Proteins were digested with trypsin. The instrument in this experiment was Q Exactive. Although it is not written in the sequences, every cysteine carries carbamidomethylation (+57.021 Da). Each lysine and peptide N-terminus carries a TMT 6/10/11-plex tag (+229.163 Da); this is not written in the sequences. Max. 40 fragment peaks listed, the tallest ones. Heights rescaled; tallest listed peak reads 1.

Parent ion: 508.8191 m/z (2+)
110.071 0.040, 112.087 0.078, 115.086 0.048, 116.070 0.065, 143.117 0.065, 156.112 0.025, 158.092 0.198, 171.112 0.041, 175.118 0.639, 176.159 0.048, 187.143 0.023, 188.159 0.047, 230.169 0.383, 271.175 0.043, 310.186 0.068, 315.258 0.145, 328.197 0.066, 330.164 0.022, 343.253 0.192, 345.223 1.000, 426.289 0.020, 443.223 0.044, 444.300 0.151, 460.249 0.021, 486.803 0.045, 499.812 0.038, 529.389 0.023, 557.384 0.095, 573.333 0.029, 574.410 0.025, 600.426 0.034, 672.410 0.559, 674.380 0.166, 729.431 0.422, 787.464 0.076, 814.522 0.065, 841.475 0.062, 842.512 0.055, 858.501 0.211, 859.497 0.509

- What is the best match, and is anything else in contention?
  ITLDGLR
Confidence in the match: 0.90
Other candidates: ITIDGIR [0.05]
These differ only by I and L, which have the same mass.

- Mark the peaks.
  y3 345.22
y1 175.12
b4 672.41
b5 729.43
whole tag 230.17
y1-NH3 158.09
b1 343.25
y6 674.38
b2 444.30
a1 315.26
b3 557.38
imm. R-NH3 112.09
y3-NH3 328.20
int(GL-CO) 143.12
a6 814.52
b6 842.51
y4-NH3 443.22
y2-NH3 271.18
int(GL) 171.11
parent-H2O^2 499.81
y5 573.33
a3 529.39
int(TLD) 330.16
y4 460.25
b2-H2O 426.29